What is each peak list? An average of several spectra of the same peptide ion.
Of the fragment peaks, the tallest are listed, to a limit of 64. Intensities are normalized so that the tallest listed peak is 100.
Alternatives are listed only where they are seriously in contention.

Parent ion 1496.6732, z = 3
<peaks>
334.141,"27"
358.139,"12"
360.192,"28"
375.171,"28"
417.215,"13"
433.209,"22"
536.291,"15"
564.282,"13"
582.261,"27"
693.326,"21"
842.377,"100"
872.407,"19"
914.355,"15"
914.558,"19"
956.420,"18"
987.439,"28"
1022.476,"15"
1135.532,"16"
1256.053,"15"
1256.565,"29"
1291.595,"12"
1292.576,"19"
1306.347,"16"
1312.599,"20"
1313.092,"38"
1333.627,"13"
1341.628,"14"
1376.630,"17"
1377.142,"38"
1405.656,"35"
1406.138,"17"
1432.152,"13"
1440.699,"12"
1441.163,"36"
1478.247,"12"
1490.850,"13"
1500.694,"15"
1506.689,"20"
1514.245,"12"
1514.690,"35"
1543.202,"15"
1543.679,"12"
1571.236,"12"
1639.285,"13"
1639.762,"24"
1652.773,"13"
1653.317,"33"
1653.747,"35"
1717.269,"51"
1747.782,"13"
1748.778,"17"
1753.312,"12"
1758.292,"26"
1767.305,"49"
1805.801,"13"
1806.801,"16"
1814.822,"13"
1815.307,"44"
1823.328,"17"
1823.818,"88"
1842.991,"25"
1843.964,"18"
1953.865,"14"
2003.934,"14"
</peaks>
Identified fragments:
582.26	y_5
842.38	y_7 +PY
956.42	y_8 +N
1806.80	y_17
872.41	b_7
987.44	b_8 +D
1292.58	b_11 +TGF
1405.66	b_12 +I
1748.78	b_15 +NNN[+0.9840]
1805.80	b_16 +G
2003.93	b_18 +PT
1256.57	b_22^2
1313.09	b_23^2 +L
1341.63	b_24^2 +G
1377.14	b_25^2 +A
1441.16	b_27^2 +GA
1514.69	b_28^2 +F
1543.20	b_29^2 +G
1717.27	b_32^2 +GYQ
1823.82	b_34^2 +VN
1953.87	b_36^2 +PY
1333.63	y_25-NH3^2
1432.15	b_27-H2O^2
1758.29	b_33-NH3^2
1814.82	b_34-H2O^2
1815.31	b_34-NH3^2
334.14	int(GFE)
360.19	int(PYV)
375.17	int(NPY)
417.22	int(PYVG)
433.21	int(VGFE)
564.28	int(PYVGF)
693.33	int(PYVGFE)
1543.68	b_29^2 13C
Peptide candidates:
* LGWSQYHDTGFINNN[+0.9840]GPTHENQLGAGAFGGYQVNPYVGFEM [75%]
* LGWSQYHDTGFINN[+0.9840]NGPTHENQLGAGAFGGYQVNPYVGFEM [10%]
* LGWSQYHDTGFIN[+0.9840]NNGPTHENQLGAGAFGGYQVNPYVGFEM [5%]
Positional isomers that this scan does not fully resolve.
Organism: Escherichia coli

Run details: Derived from Escherichia coli. Fragmentation = HCD.